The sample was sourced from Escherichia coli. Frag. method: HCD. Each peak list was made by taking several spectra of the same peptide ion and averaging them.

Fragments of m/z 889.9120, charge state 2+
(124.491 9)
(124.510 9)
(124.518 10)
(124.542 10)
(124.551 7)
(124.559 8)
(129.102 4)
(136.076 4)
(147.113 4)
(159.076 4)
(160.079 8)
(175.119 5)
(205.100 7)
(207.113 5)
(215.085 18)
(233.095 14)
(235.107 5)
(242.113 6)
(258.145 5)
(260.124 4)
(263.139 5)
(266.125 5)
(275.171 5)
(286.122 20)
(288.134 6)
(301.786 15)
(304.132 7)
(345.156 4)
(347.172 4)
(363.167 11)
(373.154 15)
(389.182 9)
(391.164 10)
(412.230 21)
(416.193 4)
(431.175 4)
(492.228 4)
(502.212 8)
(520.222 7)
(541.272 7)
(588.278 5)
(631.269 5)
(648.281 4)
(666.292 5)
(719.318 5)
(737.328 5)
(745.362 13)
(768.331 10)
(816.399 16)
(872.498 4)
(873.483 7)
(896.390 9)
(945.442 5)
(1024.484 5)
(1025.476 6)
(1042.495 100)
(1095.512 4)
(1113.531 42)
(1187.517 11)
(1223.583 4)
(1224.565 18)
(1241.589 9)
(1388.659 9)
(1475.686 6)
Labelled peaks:
ion	m/z
y1	147.113
y2	275.171
y3	412.230
y4	541.272
y6	745.362
y7	816.399
y8	945.442
y9	1042.495
y10	1113.531
y11	1241.589
y12	1388.659
y13	1475.686
b2	233.095
b3	304.132
b4	391.164
b6	666.292
b7	737.328
y1-H2O	129.102
y2-NH3	258.145
y9-H2O	1024.484
y9-NH3	1025.476
y10-H2O	1095.512
y11-H2O	1223.583
y11-NH3	1224.565
b2-H2O	215.085
b3-H2O	286.122
b4-H2O	373.154
b5-H2O	520.222
b6-H2O	648.281
b7-H2O	719.318
a2	205.100
a4	363.167
int(AS)	159.076
int(SF-CO)	207.113
int(SF)	235.107
int(TAS-H2O)	242.113
int(TAS)	260.124
int(HQ)	266.125
int(FQA)	347.172
int(PEAGFE)	631.269
Likeliest peptide: MTASFQAPEAGFEHQK
Conf.: 99%
Formula: C78H115N21O25S
Monoisotopic mass: 1777.8094 Da
Bond coverage: 13 of 15
Protein's organism: Escherichia coli